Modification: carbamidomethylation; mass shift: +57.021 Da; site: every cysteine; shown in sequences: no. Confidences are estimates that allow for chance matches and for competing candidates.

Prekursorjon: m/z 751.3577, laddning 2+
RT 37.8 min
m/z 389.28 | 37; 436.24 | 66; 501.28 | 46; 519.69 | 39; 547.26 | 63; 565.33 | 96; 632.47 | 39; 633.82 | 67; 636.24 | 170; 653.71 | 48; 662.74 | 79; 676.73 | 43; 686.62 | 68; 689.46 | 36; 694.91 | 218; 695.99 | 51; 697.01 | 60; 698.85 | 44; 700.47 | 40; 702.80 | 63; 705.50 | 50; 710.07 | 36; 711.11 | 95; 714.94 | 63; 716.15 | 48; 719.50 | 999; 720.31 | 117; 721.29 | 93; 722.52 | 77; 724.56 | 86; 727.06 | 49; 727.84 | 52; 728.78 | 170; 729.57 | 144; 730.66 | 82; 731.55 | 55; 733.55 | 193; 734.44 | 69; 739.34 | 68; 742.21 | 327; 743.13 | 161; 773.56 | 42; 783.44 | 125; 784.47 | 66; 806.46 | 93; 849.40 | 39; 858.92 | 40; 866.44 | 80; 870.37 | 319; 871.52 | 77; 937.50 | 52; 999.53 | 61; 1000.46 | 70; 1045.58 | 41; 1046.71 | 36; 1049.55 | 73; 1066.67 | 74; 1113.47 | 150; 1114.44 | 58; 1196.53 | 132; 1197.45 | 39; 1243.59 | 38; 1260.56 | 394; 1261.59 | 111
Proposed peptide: IKFNESFAEM(ox)NR
Confidence: 99%
Chemical formula: C65H100N18O21S | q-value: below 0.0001 | Precursor neutral mass: 1500.701 Da | Residues whose order the peaks leave open: M10-R12
Peak identities:
m/z 389.28 | 37 b3; 436.24 | 66 y3; 501.28 | 46 unassigned; 519.69 | 39 unassigned; 547.26 | 63 y4-H2O; 565.33 | 96 y4; 632.47 | 39 b5; 633.82 | 67 unassigned; 636.24 | 170 y5; 653.71 | 48 unassigned; 662.74 | 79 unassigned; 676.73 | 43 unassigned; 686.62 | 68 unassigned; 689.46 | 36 unassigned; 694.91 | 218 y11^2; 695.99 | 51 unassigned; 697.01 | 60 unassigned; 698.85 | 44 unassigned; 700.47 | 40 unassigned; 702.80 | 63 unassigned; 705.50 | 50 unassigned; 710.07 | 36 unassigned; 711.11 | 95 unassigned; 714.94 | 63 unassigned; 716.15 | 48 unassigned; 719.50 | 999 b6; 720.31 | 117 b6+i; 721.29 | 93 unassigned; 722.52 | 77 unassigned; 724.56 | 86 unassigned; 727.06 | 49 unassigned; 727.84 | 52 unassigned; 728.78 | 170 unassigned; 729.57 | 144 unassigned; 730.66 | 82 unassigned; 731.55 | 55 unassigned; 733.55 | 193 unassigned; 734.44 | 69 unassigned; 739.34 | 68 unassigned; 742.21 | 327 prec-H2O^2; 743.13 | 161 unassigned; 773.56 | 42 unassigned; 783.44 | 125 y6; 784.47 | 66 y6+i; 806.46 | 93 unassigned; 849.40 | 39 b7-NH3; 858.92 | 40 unassigned; 866.44 | 80 b7; 870.37 | 319 y7; 871.52 | 77 y7+i; 937.50 | 52 b8; 999.53 | 61 y8; 1000.46 | 70 unassigned; 1045.58 | 41 unassigned; 1046.71 | 36 unassigned; 1049.55 | 73 b9-NH3; 1066.67 | 74 b9; 1113.47 | 150 y9; 1114.44 | 58 y9+i; 1196.53 | 132 b10-NH3; 1197.45 | 39 b10-NH3+i; 1243.59 | 38 y10-NH3; 1260.56 | 394 y10; 1261.59 | 111 y10+i

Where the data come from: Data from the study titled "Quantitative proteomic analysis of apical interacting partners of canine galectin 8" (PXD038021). Taxonomy: Canis lupus familiaris. The sample: treatment: GST-galectin 8 pull-down; extract: apical biotinylation and two-step affinity purification. Digestion: trypsin. The spectra come from LTQ Orbitrap Elite, and fragmentation was by CID. Fragment tolerance: 0.5 m/z.